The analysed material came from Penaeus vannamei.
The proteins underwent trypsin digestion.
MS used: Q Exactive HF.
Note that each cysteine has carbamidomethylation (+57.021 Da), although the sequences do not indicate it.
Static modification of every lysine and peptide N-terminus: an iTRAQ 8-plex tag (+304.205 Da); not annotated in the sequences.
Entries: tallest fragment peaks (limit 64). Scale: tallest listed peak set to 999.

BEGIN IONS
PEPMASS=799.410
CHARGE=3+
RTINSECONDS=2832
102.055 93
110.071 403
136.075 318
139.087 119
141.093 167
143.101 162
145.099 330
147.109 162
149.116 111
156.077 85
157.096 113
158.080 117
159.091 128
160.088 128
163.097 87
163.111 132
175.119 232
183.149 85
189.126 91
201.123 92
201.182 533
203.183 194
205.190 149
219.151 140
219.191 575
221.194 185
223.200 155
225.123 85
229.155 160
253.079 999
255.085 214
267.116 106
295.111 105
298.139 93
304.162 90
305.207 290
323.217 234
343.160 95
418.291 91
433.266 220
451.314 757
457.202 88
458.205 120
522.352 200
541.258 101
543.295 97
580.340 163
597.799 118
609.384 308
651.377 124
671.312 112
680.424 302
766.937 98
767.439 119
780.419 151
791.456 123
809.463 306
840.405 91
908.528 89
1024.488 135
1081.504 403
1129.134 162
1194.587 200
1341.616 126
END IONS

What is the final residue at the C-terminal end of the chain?
K = lysine.

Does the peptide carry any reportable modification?
Yes, namely deamidation on N6 and oxidation on M9.

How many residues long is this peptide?
The peptide is 16 residues long.

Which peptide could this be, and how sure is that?
QFAEEN(+0.98)GLM(+15.99)FVEASAK
Posterior probability: 98%
Other contenders: -

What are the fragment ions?
imm. E = 102.055, b1 = 433.266, y1 = 451.314, y2 = 522.352, b2 = 580.340, y3 = 609.384, b3 = 651.377, y4 = 680.424, b4 = 780.419, y5-H2O = 791.456, y5 = 809.463, y6 = 908.528, b6 = 1024.488, b7 = 1081.504, b8 = 1194.587, b9 = 1341.616

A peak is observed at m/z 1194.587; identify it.
The peak at m/z 1194.587 is assigned to b8, which represents the first 8 residues (QFAEENGL), charge 1+.